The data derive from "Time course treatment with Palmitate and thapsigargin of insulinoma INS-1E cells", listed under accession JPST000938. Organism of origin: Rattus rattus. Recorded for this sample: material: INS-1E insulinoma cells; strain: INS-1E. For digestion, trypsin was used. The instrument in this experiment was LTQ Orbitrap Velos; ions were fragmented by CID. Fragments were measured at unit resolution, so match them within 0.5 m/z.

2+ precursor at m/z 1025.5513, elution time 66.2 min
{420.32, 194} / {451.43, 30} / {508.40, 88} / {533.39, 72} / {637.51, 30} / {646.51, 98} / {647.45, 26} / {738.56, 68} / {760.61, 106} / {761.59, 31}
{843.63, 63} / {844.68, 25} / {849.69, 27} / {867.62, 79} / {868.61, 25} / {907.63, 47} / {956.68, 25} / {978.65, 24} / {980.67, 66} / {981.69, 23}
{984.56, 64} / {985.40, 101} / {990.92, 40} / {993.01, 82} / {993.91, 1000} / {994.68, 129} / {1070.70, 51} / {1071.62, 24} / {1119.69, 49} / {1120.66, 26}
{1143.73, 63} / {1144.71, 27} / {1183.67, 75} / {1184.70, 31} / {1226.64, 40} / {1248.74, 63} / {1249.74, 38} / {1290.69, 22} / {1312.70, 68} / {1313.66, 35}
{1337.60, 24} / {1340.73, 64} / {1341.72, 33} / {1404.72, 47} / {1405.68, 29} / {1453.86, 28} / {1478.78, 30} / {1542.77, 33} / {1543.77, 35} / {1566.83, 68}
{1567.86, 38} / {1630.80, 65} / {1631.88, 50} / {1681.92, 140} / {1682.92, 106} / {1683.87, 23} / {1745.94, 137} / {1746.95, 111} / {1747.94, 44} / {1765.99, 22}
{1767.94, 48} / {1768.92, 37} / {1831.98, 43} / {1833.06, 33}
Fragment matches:
b1	420.32
y1	451.43
y2	508.40
b2	533.39
y3	637.51
b3	646.51
b3 iso1	647.45
y4	738.56
b4	760.61
b4 iso1	761.59
y5	867.62
y5 iso1	868.61
b5	907.63
y6	980.67
y6 iso1	981.69
b6	1070.70
b6 iso1	1071.62
y7	1143.73
y7 iso1	1144.71
b7	1183.67
b7 iso1	1184.70
y8	1290.69
b8	1312.70
b8 iso1	1313.66
y9	1404.72
y9 iso1	1405.68
b10	1542.77
b10 iso1	1543.77
Matches:
1. (itraq8)-DLLNM(ox)YIETEGK(itraq8) - 0.99
PTMs: an iTRAQ 8-plex tag on the N-terminus, oxidation on M5 and an iTRAQ 8-plex tag on K12
Precursor mass error: -1.6 ppm
Explained intensity: 34%
Bonds covered: 11 of 11
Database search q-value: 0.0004
Protein match: Heat shock protein 105 kDa (Hsph1, Q66HA8)
Residues whose order the peaks leave open: none